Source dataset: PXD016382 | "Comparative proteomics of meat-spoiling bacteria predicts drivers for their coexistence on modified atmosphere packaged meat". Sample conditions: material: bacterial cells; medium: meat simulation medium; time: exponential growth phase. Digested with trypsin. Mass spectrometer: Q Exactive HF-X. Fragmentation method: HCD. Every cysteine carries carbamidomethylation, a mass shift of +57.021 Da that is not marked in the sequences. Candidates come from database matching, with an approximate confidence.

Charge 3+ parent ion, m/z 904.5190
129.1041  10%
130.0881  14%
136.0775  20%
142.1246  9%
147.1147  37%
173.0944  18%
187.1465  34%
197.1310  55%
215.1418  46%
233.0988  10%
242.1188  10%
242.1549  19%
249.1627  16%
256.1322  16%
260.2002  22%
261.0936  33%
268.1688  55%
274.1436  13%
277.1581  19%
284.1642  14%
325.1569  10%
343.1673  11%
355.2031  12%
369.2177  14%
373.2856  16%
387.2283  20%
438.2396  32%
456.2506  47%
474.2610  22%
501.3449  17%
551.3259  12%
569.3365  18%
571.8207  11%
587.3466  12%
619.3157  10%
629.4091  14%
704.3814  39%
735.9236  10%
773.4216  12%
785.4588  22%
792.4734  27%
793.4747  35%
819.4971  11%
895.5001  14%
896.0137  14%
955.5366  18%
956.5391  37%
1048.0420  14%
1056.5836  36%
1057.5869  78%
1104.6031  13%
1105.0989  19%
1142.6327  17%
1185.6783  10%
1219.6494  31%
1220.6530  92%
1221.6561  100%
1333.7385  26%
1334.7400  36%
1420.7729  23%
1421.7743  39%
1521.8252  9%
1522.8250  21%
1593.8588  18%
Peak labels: y6 704.3814, y10 1142.6327, y10 2+ 571.8207, b13 2+ 735.9236, b14 2+ 785.4588
Top candidate: GPVHLNFPLREPLVPILDPSPFTR
Confidence: tentative, 60%